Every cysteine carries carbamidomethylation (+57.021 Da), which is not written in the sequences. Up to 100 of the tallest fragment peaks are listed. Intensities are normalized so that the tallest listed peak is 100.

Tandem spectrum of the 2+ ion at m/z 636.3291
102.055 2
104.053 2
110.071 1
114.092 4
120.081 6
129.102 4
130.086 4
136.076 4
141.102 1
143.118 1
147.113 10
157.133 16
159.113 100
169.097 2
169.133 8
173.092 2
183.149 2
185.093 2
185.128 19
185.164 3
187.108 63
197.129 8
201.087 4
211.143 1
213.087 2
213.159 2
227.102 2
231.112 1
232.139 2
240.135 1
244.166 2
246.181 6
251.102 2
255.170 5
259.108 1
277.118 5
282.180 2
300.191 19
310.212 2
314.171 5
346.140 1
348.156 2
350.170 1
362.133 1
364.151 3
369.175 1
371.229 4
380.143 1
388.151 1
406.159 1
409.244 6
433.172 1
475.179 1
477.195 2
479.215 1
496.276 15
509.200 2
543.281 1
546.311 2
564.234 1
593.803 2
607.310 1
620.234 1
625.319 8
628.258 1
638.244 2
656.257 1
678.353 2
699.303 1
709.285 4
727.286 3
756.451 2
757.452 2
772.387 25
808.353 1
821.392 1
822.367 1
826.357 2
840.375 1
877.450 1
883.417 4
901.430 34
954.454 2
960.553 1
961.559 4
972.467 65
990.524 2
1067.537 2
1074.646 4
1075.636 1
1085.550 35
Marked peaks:
immonium E 102.06
immonium F 120.08
y1-18 129.10
y1-17 130.09
immonium Y 136.08
y1 147.11
int IA-28 157.13
a2 159.11
b2-18 169.10
int AE-28 173.09
int IA 185.13
int VI-28 185.16
b2 187.11
int AE 201.09
int VI 213.16
y2 246.18
int SY 251.10
int EF-18 259.11
int EF 277.12
b3-18 282.18
b3 300.19
int IAE 314.17
int FES-18 346.14
int AEF 348.16
int SYV 350.17
int ESY-18 362.13
int FES 364.15
b4 371.23
int ESY 380.14
int EFE-18 388.15
int EFE 406.16
y3 409.24
int AEFE 477.20
int ESYV 479.22
y4 496.28
y9^2 543.28
y5-18 607.31
y5 625.32
y6 772.39
y7-18 883.42
y7 901.43
y8-18 954.45
y8 972.47
y9-18 1067.54
y9 1085.55
Sequence: SVIAEFESYVK - 0.99
Modified residues: none; Formula: C59H90N12O19; Calculated monoisotopic mass: 1270.6445 Da; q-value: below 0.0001; Source protein: Lon protease (lon, A0ABX6ELR3); Protein positions: 139-149; Measured neutral mass: 1270.644 Da

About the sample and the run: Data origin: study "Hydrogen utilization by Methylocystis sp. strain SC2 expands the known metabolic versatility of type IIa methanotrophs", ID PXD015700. The biological material was derived from Methylocystis hydrogenophila. Sample conditions: strain: SC2; material: cells. Protease used: trypsin. Spectra from Q Exactive.